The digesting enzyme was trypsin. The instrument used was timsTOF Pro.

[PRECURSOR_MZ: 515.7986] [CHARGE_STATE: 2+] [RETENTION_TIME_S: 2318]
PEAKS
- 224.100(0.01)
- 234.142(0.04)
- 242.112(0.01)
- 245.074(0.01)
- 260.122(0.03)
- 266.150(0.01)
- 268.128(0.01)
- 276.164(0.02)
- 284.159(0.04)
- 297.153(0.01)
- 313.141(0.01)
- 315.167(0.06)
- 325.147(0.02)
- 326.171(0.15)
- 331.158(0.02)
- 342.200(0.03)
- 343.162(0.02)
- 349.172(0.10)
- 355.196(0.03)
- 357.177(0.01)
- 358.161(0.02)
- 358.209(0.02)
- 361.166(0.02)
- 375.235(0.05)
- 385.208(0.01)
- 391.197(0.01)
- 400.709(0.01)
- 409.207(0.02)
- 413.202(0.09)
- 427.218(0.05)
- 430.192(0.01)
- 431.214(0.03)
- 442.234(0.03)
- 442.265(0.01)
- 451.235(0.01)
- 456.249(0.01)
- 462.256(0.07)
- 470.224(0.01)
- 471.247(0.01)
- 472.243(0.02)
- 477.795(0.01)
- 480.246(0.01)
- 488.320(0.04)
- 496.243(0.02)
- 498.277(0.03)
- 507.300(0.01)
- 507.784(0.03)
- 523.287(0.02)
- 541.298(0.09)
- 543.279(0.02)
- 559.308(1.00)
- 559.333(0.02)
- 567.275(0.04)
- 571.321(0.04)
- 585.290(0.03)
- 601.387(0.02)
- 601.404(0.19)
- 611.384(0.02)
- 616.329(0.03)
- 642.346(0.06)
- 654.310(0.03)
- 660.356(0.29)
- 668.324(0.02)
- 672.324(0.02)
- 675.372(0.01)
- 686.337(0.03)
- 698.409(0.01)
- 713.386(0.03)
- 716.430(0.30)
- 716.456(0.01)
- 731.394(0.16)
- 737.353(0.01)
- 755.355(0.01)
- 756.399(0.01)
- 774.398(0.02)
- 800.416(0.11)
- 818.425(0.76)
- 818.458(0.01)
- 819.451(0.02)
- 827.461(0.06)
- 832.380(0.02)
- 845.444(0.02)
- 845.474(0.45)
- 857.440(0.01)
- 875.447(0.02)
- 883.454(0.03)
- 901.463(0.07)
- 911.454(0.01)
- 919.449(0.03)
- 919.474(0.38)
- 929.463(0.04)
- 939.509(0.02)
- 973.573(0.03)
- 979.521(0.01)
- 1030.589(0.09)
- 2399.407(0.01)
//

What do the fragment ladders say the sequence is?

With a charge of 2+, the precursor at m/z 515.7986 amounts to 1029.583 Da as a neutral molecule.

y ladder, read from the C-terminal end, beginning with water plus a proton (19.018):
y2 276.164: +257.146 = a gap that could be E + K, or R + T
y3 375.235: +99.071 = V
y4 488.320: +113.085 = L/I
y5 601.404: +113.084 = L/I
y6 716.430: +115.026 = D
y7 845.474: +129.044 = E
y8 973.573: +128.099 = K
Interval from the last y ion to the full peptide (MH+): 57.02 = G

b series, read from the N-terminus, beginning at a proton (1.007):
b? 315.167: +314.160 = a gap that could be K + W
b? 430.192: +115.025 = D
b? 543.279: +113.087 = L/I

Partial sequence: GKEDLLV<257.146>. Mass does not tell L from I, so L stands for either.

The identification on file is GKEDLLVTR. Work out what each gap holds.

The gap of 257.146 is TR, calculated 257.149.
Its calculated mass is 1029.582 Da, and the precursor gives 1029.583.

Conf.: near certain, 99%
Peak annotations:
276.16 y2
375.24 y3
488.32 y4
601.40 y5
716.43 y6
845.47 y7
973.57 y8
315.17 b3
430.19 b4
543.28 b5
358.21 y3-NH3
827.46 y7-H2O
297.15 b3-H2O
1030.59 p
342.20 internal DLL
358.16 internal EDL
471.25 internal EDLL
Probable second peptide in the scan: ITSATPLDSK [z=2] - y3 349.17, y4 462.26, y5 559.31, y6 660.36, y7 731.39, y8 818.43, y9 919.47